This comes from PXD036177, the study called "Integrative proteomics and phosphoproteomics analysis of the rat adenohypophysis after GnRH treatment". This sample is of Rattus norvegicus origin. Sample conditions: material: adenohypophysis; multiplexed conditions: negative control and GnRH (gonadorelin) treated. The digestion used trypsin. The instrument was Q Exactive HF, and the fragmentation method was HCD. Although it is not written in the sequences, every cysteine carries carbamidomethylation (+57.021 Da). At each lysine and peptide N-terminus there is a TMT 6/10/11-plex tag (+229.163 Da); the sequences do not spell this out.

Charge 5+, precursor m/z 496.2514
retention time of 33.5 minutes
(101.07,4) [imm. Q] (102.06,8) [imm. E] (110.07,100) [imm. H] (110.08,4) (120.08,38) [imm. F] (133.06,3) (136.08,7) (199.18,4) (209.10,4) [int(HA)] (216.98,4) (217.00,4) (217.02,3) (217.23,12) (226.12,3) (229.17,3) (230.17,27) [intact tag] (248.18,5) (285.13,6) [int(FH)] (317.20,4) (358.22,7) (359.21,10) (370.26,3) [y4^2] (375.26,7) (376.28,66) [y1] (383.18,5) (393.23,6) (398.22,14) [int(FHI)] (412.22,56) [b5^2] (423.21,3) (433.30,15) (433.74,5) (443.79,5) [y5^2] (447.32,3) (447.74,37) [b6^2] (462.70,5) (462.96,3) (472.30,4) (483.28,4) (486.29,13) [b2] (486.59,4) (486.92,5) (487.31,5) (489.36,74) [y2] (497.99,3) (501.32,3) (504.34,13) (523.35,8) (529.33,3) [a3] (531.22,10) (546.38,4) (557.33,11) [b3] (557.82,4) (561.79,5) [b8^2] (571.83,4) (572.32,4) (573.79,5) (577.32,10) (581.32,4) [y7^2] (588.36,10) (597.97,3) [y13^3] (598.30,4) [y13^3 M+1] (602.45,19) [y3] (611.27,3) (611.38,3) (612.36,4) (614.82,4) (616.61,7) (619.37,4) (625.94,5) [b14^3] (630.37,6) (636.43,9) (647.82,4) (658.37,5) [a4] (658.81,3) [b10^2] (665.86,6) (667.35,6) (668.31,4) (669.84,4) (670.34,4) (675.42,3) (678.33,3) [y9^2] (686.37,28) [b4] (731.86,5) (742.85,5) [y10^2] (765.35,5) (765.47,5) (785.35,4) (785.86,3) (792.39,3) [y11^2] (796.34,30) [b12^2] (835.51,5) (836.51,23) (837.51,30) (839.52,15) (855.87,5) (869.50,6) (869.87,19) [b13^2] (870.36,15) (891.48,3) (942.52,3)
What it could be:
#1 QQAEHAVEGDCDFHILK with a sodium ion in place of a proton (+21.982 Da) (unlocalised) (0.90)
Protein's organism: Rattus norvegicus
Measured neutral mass: 2476.221 Da